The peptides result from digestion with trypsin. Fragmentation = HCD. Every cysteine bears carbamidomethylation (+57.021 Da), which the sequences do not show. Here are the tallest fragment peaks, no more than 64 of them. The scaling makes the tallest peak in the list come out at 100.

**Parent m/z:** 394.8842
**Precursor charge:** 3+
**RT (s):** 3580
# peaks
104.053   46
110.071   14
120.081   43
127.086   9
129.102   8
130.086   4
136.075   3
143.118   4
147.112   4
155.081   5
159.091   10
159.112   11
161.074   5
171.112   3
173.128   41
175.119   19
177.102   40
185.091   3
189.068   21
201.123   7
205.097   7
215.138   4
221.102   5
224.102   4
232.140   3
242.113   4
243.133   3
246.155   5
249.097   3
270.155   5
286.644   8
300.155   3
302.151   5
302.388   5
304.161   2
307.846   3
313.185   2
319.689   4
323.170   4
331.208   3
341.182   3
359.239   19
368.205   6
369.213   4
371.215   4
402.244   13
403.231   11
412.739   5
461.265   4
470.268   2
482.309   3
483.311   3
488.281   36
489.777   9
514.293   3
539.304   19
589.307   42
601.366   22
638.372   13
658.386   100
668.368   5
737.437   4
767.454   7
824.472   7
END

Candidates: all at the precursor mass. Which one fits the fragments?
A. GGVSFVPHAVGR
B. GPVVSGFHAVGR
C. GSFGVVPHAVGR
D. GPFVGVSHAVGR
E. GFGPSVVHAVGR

Answer: E

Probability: 99%
Labelled peaks:
* 175.119 = y1
* 232.140 = y2
* 331.208 = y3
* 402.244 = y4
* 539.304 = y5
* 270.155 = y5 2+
* 638.372 = y6
* 319.689 = y6 2+
* 737.437 = y7
* 824.472 = y8
* 412.739 = y8 2+
* 461.265 = y9 2+
* 307.846 = y9 3+
* 489.777 = y10 2+
* 205.097 = b2
* 177.102 = a2
* 224.102 = GPS-H2O internal
* 242.113 = GPS internal
* 302.151 = FGP internal
* 341.182 = GPSV internal
* 110.071 = imm H
* 120.081 = imm F